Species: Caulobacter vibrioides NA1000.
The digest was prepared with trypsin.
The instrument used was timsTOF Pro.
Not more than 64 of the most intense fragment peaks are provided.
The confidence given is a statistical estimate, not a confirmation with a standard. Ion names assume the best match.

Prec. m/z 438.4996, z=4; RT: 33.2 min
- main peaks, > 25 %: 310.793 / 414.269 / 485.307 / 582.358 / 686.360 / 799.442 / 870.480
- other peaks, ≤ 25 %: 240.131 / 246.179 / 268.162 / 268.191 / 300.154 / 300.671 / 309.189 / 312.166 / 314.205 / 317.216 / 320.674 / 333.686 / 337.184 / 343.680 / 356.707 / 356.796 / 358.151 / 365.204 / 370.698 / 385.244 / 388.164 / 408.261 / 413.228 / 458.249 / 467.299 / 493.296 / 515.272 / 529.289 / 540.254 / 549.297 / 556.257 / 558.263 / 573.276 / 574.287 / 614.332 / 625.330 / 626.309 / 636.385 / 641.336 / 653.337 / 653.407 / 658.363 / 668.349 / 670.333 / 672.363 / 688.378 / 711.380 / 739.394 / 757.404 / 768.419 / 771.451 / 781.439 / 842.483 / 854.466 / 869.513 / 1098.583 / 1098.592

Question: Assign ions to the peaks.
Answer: {"y2 +VK": 246.179, "y3 +A": 317.216, "y4 +P": 414.269, "y5 +A": 485.307, "y6 +P": 582.358, "y8 +DA": 768.419, "b5": 573.276, "b6 +L": 686.360, "b6^2": 343.680, "b7 +L": 799.442, "b8 +A": 870.480, "b10 +ID": 1098.592, "b5-NH3": 556.257, "b6-H2O": 668.349, "b7-H2O": 781.439, "b12-NH3^2": 625.330, "a6": 658.363, "a7": 771.451, "a8": 842.483, "internal APA": 240.131, "internal AID": 300.154, "internal SLL": 314.205, "internal APAP": 337.184, "internal GHY": 358.151, "internal SLLA": 385.244}

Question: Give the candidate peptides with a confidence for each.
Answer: KGHYSLLAIDAPAPAVK [almost certain, 99%]

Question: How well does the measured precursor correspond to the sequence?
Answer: The theoretical m/z is 438.5017, which gives an error of -4.8 ppm.

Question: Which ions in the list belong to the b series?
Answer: b5, b6, b7, b8 and b10.

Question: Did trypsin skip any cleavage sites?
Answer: It contains 1, located after K1.